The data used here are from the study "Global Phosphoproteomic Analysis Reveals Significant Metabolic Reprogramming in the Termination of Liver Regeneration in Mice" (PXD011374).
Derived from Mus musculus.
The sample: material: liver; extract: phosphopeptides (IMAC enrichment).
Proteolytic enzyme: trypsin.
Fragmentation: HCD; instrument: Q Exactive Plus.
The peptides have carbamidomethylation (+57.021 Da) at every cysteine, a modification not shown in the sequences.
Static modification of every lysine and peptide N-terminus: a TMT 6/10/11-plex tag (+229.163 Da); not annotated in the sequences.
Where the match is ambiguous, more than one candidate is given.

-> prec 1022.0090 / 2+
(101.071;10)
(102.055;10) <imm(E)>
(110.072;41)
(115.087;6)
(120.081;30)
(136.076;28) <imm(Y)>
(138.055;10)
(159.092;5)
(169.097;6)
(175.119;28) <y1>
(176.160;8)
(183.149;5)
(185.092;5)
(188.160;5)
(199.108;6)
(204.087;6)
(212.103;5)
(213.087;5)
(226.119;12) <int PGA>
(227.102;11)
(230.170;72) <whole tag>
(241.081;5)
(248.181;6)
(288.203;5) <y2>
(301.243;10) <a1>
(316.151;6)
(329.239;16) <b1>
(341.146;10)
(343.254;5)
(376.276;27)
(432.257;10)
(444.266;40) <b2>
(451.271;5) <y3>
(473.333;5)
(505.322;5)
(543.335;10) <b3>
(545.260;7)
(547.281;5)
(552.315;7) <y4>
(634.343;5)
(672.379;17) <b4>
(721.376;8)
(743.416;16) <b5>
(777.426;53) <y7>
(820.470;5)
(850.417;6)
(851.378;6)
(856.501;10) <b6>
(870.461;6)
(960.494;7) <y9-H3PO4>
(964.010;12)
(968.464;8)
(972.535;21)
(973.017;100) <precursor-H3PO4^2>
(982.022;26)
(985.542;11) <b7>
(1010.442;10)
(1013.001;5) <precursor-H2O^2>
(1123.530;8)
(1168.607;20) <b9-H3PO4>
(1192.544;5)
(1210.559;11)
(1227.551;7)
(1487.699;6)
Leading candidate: VDVEALENS(ph)PGATYIR
P(correct): 99%
PTMs: phosphorylation on S9
Chemical formula: C83[13C]4H141N21[15N]O32P
Calculated monoisotopic mass: 2041.9924 Da
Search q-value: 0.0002
From protein: Signal recognition particle subunit SRP72 (Srp72, F8VQC1)
Protein's organism: Mus musculus
Observed mass: 2042.003 Da